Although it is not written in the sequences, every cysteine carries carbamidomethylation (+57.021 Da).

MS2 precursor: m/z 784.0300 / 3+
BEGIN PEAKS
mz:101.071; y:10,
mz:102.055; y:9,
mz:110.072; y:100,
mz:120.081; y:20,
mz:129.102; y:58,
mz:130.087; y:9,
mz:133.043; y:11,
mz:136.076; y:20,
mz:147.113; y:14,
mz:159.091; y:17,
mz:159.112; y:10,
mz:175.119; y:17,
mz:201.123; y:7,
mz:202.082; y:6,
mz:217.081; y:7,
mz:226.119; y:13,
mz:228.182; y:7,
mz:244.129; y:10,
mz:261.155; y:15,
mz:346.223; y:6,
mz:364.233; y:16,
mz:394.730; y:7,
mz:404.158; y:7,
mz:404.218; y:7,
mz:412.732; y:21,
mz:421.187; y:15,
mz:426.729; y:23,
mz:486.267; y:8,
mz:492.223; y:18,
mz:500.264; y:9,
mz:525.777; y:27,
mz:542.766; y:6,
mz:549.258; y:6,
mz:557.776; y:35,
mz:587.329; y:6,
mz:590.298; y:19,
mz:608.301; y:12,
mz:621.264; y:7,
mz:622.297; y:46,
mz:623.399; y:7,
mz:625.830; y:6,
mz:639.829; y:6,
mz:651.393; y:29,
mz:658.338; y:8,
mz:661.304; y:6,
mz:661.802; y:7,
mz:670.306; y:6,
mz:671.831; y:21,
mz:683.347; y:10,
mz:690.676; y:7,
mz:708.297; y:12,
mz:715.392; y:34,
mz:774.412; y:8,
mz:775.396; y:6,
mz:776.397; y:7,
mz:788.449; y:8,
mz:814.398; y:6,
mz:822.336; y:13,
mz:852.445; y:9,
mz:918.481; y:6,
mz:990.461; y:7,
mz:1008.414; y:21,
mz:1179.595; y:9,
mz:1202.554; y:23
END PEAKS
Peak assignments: 147.113 = y1 +K; 261.155 = y2 +N; 421.187 = y3 +C; 492.223 = y4 +A; 621.264 = y5 +E; 708.297 = y6 +S; 822.336 = y7 +N; 1008.414 = y8 +W; 587.329 = b5; 715.392 = b6 +Q; 852.445 = b7 +H; 426.729 = b7++; 500.264 = b8++ +F; 557.776 = b9++ +D; 622.297 = b10++ +E; 671.831 = b11++ +V; 129.102 = y1-H2O; 130.087 = y1-NH3; 244.129 = y2-NH3; 404.158 = y3-NH3; 120.081 = b2-NH3++; 651.393 = b6-CH4SO; 788.449 = b7-CH4SO; 549.258 = b9-NH3++; 1179.595 = b10-CH4SO; 228.182 = a2; 202.082 = NS internal; 217.081 = SE internal; 101.071 = immonium Q; 102.055 = immonium E; 110.072 = immonium H; 133.043 = immonium C(cam); 159.091 = immonium W
Call: RVLM[Oxidation]AQHFDEVWNSEACNK - 0.99
Molecular formula: C100H152N30O32S2 | Theoretical neutral mass: 2349.0630 Da | Bond coverage: 14 of 18 | Protein match: ATP-dependent DNA helicase Q1 (RECQL, P46063) | Protein positions: 455-473 | Protein's organism: Homo sapiens | Measured neutral mass: 2349.068 Da

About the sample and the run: The material is from Homo sapiens. Cleaved with trypsin. MS/MS fragmentation: HCD.